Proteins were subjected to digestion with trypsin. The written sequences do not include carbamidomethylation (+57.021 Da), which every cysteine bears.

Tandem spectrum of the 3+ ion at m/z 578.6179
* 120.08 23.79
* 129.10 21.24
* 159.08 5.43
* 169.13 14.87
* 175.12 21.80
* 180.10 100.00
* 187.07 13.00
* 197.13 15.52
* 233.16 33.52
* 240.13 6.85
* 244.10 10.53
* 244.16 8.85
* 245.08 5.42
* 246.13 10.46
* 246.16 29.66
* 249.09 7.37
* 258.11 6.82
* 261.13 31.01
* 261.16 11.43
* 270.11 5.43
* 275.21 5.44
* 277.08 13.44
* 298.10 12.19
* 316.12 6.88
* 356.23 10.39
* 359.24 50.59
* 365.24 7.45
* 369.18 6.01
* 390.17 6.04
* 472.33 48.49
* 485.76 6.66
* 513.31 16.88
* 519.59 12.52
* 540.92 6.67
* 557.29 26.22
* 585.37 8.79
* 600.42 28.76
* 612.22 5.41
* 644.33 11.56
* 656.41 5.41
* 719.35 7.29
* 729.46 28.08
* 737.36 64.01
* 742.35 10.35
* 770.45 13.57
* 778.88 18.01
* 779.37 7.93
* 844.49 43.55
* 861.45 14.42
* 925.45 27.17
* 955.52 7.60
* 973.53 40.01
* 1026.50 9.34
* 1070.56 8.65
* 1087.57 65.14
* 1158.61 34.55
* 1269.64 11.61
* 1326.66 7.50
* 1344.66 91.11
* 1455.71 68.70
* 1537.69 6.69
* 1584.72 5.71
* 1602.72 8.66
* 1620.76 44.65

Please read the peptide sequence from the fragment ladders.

The precursor at m/z 578.6179, charge 3+, has a neutral mass of 1732.832 Da.

Beginning at water plus a proton (19.018), read the y ions from the C-terminus:
y1 175.12: +156.10 = R
y2 246.16: +71.04 = A
y3 359.24: +113.08 = L/I
y4 472.33: +113.09 = L/I
y5 600.42: +128.09 = K
y6 729.46: +129.04 = E
y7 844.49: +115.03 = D
y8 973.53: +129.04 = E
y9 1087.57: +114.04 = N
y10 1158.61: +71.04 = A
y12 1344.66: +186.05 = perhaps A + D, or E + G (order unknown)
y14 1620.76: +276.10 = perhaps E + F (order unknown)
From the final y ion to the full peptide (MH+): 113.08 = L/I

The b ladder begins at 1.007 (a proton) and is read from the N-terminus:
b2 261.13: +260.12 = perhaps L/I + M(+15.99), or P + Y (order unknown)
b3 390.17: +129.04 = E

From b 261.13, y 1620.76 and the neutral mass: 147.04 = M(+15.99)

That gives LM[Oxidation]E(186.05 Da)ANEDEKLLAR; these steps do not settle the rest. I and L are not distinguished.

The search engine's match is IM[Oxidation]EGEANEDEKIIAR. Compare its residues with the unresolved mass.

The gap of 186.05 is GE, calculated 186.064.
The peptide's calculated mass is 1732.830 Da.

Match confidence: 0.99
Peak annotations:
- int(EG-CO), 159.08
- y1, 175.12
- int(EG), 187.07
- b2-CH4SO, 197.13
- int(ED), 245.08
- y2, 246.16
- int(M[Oxidation]E-CO), 249.09
- int(GEA), 258.11
- b2, 261.13
- int(M[Oxidation]E), 277.08
- int(EGE-H2O), 298.10
- int(EGE), 316.12
- y6-H2O^2, 356.23
- y3, 359.24
- y6^2, 365.24
- b3, 390.17
- y4, 472.33
- y14^3, 540.92
- precursor-CH4SO^3, 557.29
- y5, 600.42
- y11^2, 644.33
- y6, 729.46
- y13^2, 737.36
- y7, 844.49
- y8-H2O, 955.52
- y8, 973.53
- y9, 1087.57
- y10, 1158.61
- y11-H2O, 1269.64
- y12-H2O, 1326.66
- y12, 1344.66
- y13-H2O, 1455.71
- y14, 1620.76